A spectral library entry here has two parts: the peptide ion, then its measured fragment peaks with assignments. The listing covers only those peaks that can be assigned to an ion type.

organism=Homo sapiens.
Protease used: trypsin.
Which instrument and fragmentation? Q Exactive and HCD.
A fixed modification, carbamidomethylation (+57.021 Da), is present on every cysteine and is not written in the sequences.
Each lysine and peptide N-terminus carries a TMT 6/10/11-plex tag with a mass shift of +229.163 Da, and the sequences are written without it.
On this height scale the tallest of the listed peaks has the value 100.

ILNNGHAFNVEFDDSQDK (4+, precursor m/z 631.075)
376.276/100 [y1]
439.756/96 [b6++]
605.830/95 [b9++]
491.303/94 [y2]
475.274/89 [b7++]
741.445/69 [b5]
120.081/64 [Imm-F]
230.170/50 [cleaved tag]
548.808/36 [b8++]
655.364/33 [b10++]
602.334/32 [y3-NH3]
619.361/25 [y3]
878.504/18 [b6]
706.393/16 [y4]
720.386/16 [b11++ isotope]
719.885/15 [b11++]
343.254/14 [b1]
263.102/14 [FD internal]
684.424/13 [b4]
301.179/12 [y3-H2O++]
456.338/12 [b2]
570.381/11 [b3]
597.320/10 [b9-NH3++]
596.825/9 [b9-H2O++]
949.542/9 [b7]
185.056/9 [DS-H2O internal]
262.118/8 [FN internal]
431.243/8 [b6-NH3++]
203.066/8 [DS internal]
850.510/7 [a6]
821.418/7 [y5]
466.761/7 [b7-NH3++]
711.376/7 [b11-NH3++]
315.259/6 [a1]
689.368/6 [y4-NH3]
235.107/5 [FD-CO internal]
216.098/5 [SQ internal]
378.130/5 [FDD internal]
231.061/5 [DD internal]
333.156/5 [AFN internal]
175.071/5 [DS-CO internal]
936.448/5 [y6]
ID confidence: 0.99

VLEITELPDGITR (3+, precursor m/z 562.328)
571.366/100 [b3]
658.353/76 [y6]
446.273/62 [y4]
767.488/37 [b5-H2O]
230.170/34 [cleaved tag]
684.449/30 [b4]
175.119/26 [y1]
442.323/26 [b2]
914.539/24 [b6]
329.239/24 [b1]
785.494/21 [b5]
197.129/15 [IT-H2O internal]
896.530/13 [b6-H2O]
329.680/12 [y6++]
213.087/11 [PD internal]
270.109/10 [PDG internal]
771.437/9 [y7]
371.241/9 [y3-H2O]
301.244/9 [a1]
259.140/9 [y2-NH3]
185.092/5 [PD-CO internal]
886.542/5 [a6]
900.481/5 [y8]
158.093/4 [y1-NH3]
543.370/4 [a3]
215.140/3 [IT internal]
ID confidence: 0.99

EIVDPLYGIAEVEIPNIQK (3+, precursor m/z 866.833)
828.514/100 [y5]
686.393/77 [b4]
896.529/65 [b6]
1116.614/54 [b8]
136.076/31 [Imm-Y]
504.335/28 [y2]
376.276/24 [y1]
230.170/19 [cleaved tag]
1059.593/17 [b7]
212.103/15 [PN internal]
617.419/13 [y3]
783.445/13 [b5]
571.365/13 [b3]
472.297/12 [b2]
201.087/11 [AE internal]
1070.641/9 [y7]
941.599/9 [y6]
359.213/8 [b1]
1229.699/8 [b9]
731.461/7 [y4]
229.118/7 [EV internal]
414.761/6 [y5++]
1031.598/6 [a7]
615.352/6 [PLYGIA internal]
325.187/6 [IPN internal]
868.534/6 [a6]
242.150/4 [IQ internal]
487.309/4 [y2-NH3]
811.490/4 [y5-NH3]
221.092/4 [YG internal]
300.156/4 [AEV internal]
1169.711/4 [y8]
444.302/4 [a2]
878.519/3 [b6-H2O]
171.113/3 [GI internal]
143.118/3 [GI-CO internal]
1429.775/3 [b11]
334.176/3 [LYG internal]
201.124/3 [EV-CO internal]
211.108/3 [EV-H2O internal]
1052.630/2 [y7-H2O]
371.194/2 [GIAE internal]
431.230/2 [PLYG internal]
314.171/2 [IAE internal]
543.371/2 [a3]
486.325/2 [y2-H2O]
185.129/2 [IA internal]
429.198/2 [AEVE internal]
358.162/2 [EVE internal]
453.245/2 [PNIQ internal]
ID confidence: 0.99

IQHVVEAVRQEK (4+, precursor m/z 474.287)
471.314/100 [b2]
594.351/82 [y8++]
608.373/38 [b3]
230.170/36 [cleaved tag]
544.817/34 [y7++]
343.255/31 [b1]
304.690/28 [b3++]
643.886/24 [y9++]
480.296/20 [y6++]
376.276/14 [y1]
315.260/13 [a1]
580.377/12 [a3]
443.319/11 [a2]
633.381/11 [y3]
354.224/7 [b4++]
772.450/7 [y4-NH3]
505.320/7 [y2]
229.118/7 [VE internal]
300.156/6 [VEA internal]
535.812/5 [y7-H2O++]
171.149/4 [VV-CO internal]
201.087/3 [EA internal]
616.352/3 [y3-NH3]
712.415/3 [y10++]
386.729/3 [y4-NH3++]
942.557/3 [y6-NH3]
199.144/3 [VV internal]
468.279/3 [b6++]
201.124/3 [VE-CO internal]
591.345/3 [b3-NH3]
436.264/3 [y5-NH3++]
171.113/2 [AV internal]
871.522/2 [y5-NH3]
ID confidence: 0.99